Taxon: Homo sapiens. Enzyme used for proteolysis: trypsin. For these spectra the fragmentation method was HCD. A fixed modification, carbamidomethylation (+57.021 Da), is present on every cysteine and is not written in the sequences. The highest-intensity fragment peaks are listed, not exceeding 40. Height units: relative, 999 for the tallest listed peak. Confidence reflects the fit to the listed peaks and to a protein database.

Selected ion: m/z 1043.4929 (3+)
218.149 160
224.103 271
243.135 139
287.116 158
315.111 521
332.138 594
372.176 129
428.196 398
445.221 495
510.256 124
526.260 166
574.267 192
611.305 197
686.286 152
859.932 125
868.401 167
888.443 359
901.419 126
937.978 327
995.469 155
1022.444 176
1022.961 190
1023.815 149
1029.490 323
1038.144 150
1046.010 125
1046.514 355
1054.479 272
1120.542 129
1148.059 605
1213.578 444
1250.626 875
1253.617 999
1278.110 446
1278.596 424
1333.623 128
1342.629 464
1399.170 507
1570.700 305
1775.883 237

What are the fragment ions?
- y2, 218.149
- int. LE, 243.135
- b2-NH3, 315.111
- b2, 332.138
- int. LEE, 372.176
- b3-NH3, 428.196
- b3, 445.221
- y4, 510.256
- b4, 574.267
- y5, 611.305
- b5-NH3, 686.286
- y15 2+, 859.932
- y7, 868.401
- y16 2+, 888.443
- y17 2+, 937.978
- y19 2+, 1046.010
- y21 2+, 1148.059
- y22 2+, 1213.578
- y11, 1250.626
- y23 2+, 1278.110
- y24-H2O 2+, 1333.623
- y24 2+, 1342.629
- y25 2+, 1399.170
- y16, 1775.883

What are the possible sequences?
(carb)-CKLEEMGFTDVGPENKPVSVQETYEAK (0.98)

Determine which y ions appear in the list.
y2, y4, y5, y7, y11, y15, y16, y17, y19, y21, y22, y23, y24 and y25.

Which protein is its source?
Septin-10 (SEPTIN10, Q9P0V9), residues 325 to 351.

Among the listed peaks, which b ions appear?
b2, b3 and b4.

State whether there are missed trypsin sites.
1, on the C-terminal side of K2.